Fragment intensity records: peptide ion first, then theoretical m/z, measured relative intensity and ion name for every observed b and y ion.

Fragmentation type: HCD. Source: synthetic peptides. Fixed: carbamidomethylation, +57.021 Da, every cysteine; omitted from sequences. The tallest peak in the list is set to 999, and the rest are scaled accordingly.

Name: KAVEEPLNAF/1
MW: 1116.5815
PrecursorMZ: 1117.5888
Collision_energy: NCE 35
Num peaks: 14
166.086 20 y1
200.139 100 b2
237.123 40 y2
299.208 260 b3
351.166 170 y3
428.250 240 b4
464.250 50 y4
557.293 999 b5
561.303 899 y5
654.346 160 b6
690.346 80 y6
767.430 300 b7
881.473 170 b8
952.510 210 b9

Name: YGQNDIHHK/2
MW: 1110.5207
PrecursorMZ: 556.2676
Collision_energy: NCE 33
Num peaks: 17
147.113 350 y1
221.092 400 b2
284.172 979 y2
349.151 240 b3
382.196 40 y6(2+)
421.231 729 y3
446.225 140 y7(2+)
463.194 60 b4
474.736 699 y8(2+)
534.315 400 y4
578.221 170 b5
649.342 390 y5
763.385 999 y6
828.363 260 b7
891.443 200 y7
948.465 919 y8
965.422 130 b8

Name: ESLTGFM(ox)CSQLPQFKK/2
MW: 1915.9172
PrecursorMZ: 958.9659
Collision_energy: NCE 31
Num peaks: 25
147.113 80 y1
217.082 110 b2
275.208 130 y2
330.166 30 b3
422.276 160 y3
431.214 50 b4
488.235 30 b5
550.335 40 y4
635.304 40 b6
641.818 40 y10(2+)
647.388 999 y5
715.352 40 y11(2+)
743.863 50 y12(2+)
760.472 150 y6
794.387 90 y13(2+)
850.929 40 y14(2+)
888.530 40 y7
942.370 10 b8
975.562 130 y8
1135.593 170 y9
1270.544 30 b11
1282.628 80 y10
1429.697 30 y11
1486.718 80 y12
1587.766 40 y13

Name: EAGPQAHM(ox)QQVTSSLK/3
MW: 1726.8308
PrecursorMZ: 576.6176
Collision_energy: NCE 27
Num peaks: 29
147.113 70 y1
201.087 140 b2
258.108 30 b3
260.197 30 y2
268.158 10 y5(2+)
317.692 20 y6(2+)
347.229 30 y3
381.721 10 y7(2+)
434.261 100 y4
445.751 10 y8(2+)
483.220 150 b5
483.709 60 b9(2+)
519.268 80 y9(2+)
535.309 599 y5
547.738 20 b10(2+)
587.798 440 y10(2+)
597.272 20 b11(2+)
623.316 999 y11(2+)
634.377 509 y6
687.346 190 y12(2+)
691.316 10 b7
735.872 360 y13(2+)
762.436 170 y7
764.383 929 y14(2+)
799.901 120 y15(2+)
890.494 60 y8
1037.530 60 y9
1174.589 10 y10
1245.626 10 y11

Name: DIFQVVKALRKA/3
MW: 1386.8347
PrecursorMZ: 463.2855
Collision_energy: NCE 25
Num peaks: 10
229.118 90 b2
343.737 10 y6(2+)
393.271 10 y7(2+)
442.806 40 y8(2+)
506.835 80 y9(2+)
558.372 20 y5
580.369 999 y10(2+)
686.467 20 y6
785.536 20 y7
884.604 20 y8

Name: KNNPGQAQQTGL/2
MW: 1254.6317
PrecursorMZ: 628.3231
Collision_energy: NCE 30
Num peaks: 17
132.102 319 y1
189.123 824 y2
243.145 185 b2
290.171 680 y3
357.188 999 b3
418.230 268 y4
419.712 226 b8(2+)
483.741 360 b9(2+)
511.262 247 b5
534.265 607 b10(2+)
562.776 154 b11(2+)
639.321 607 b6
710.358 628 b7
838.417 669 b8
899.458 680 y9
966.475 669 b9
1067.523 165 b10

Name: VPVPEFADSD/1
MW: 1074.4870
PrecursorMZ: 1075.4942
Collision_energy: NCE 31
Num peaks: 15
197.128 240 b2
221.077 20 y2
296.197 90 b3
336.104 50 y3
393.250 30 b4
407.141 20 y4
522.292 100 b5
554.209 160 y5
669.361 70 b6
740.398 40 b7
780.305 999 y7
855.425 80 b8
879.373 40 y8
942.457 30 b9
976.426 70 y9

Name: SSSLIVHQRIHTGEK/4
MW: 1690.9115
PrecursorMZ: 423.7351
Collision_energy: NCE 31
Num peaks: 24
147.113 230 y1
175.071 310 b2
276.155 30 y2
286.145 10 y5(2+)
333.177 110 y3
369.200 140 y9(3+)
402.223 150 y10(3+)
420.738 30 y7(2+)
434.225 210 y4
439.918 230 y11(3+)
477.612 150 y12(3+)
484.767 190 y8(2+)
506.623 160 y13(3+)
535.634 40 y14(3+)
553.297 809 y9(2+)
561.325 60 b10(2+)
571.283 110 y5
602.831 999 y10(2+)
659.373 919 y11(2+)
684.367 20 y6
715.915 180 y12(2+)
759.431 50 y13(2+)
968.527 80 y8
1105.586 40 y9

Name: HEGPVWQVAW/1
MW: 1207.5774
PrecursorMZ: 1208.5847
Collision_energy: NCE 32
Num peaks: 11
267.109 629 b2
276.134 90 y2
324.130 190 b3
503.261 90 y4
520.251 729 b5
689.341 80 y5
706.331 669 b6
834.389 999 b7
933.458 729 b8
942.483 100 y8
1004.495 440 b9

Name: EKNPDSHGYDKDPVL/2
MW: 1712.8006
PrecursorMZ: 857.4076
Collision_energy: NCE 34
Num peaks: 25
231.170 210 y2
258.145 290 b2
328.223 999 y3
372.188 829 b3
443.250 140 y4
571.345 130 y5
584.267 120 b5
636.286 110 b11(2+)
671.817 120 y12(2+)
693.800 190 b12(2+)
728.839 60 y13(2+)
742.326 140 b13(2+)
791.860 260 b14(2+)
808.358 200 b7
865.380 60 b8
906.457 110 y8
1028.443 130 b9
1043.516 130 y9
1130.548 150 y10
1143.470 180 b10
1245.575 50 y11
1271.565 170 b11
1342.627 380 y12
1386.592 649 b12
1456.670 50 y13

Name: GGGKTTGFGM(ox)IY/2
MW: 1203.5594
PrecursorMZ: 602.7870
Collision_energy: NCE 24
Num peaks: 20
182.081 340 y1
295.165 500 y2
300.167 60 b4
382.190 110 b9(2+)
401.214 50 b5
442.201 70 y3
455.708 999 b10(2+)
499.222 70 y4
502.262 110 b6
512.250 300 b11(2+)
545.766 10 y10(2+)
559.283 60 b7
646.291 20 y5
703.312 40 y6
706.352 190 b8
763.373 220 b9
804.360 20 y7
905.407 20 y8
910.409 829 b10
1023.493 200 b11

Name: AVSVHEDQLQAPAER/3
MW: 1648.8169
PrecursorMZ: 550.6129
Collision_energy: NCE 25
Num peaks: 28
171.113 130 b2
175.119 40 y1
236.629 320 y4(2+)
258.145 10 b3
272.148 70 y5(2+)
304.162 10 y2
336.177 50 y6(2+)
375.199 40 y3
392.719 40 y7(2+)
433.704 130 b8(2+)
472.251 999 y4
490.246 170 b9(2+)
494.272 10 b5
543.289 799 y5
554.275 200 b10(2+)
589.794 120 b11(2+)
623.315 20 b6
647.313 60 y11(2+)
671.347 559 y6
696.847 20 y12(2+)
738.342 50 b7
740.363 390 y13(2+)
784.431 60 y7
789.897 10 y14(2+)
866.400 490 b8
979.484 220 b9
1107.543 50 b10
1178.580 50 b11

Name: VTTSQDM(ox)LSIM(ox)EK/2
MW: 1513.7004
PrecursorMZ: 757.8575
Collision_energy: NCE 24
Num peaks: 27
147.113 113 y1
201.123 324 b2
276.155 169 y2
302.171 28 b3
389.203 70 b4
423.191 591 y3
517.262 113 b5
536.275 225 y4
563.760 183 y9(2+)
607.276 338 y10(2+)
623.307 619 y5
632.289 84 b6
657.799 999 y11(2+)
708.323 366 y12(2+)
736.391 253 y6
779.324 70 b7
883.426 197 y7
892.408 84 b8
979.440 42 b9
998.453 535 y8
1092.524 42 b10
1126.512 239 y9
1213.544 380 y10
1239.560 28 b11
1314.592 310 y11
1368.602 28 b12
1415.639 28 y12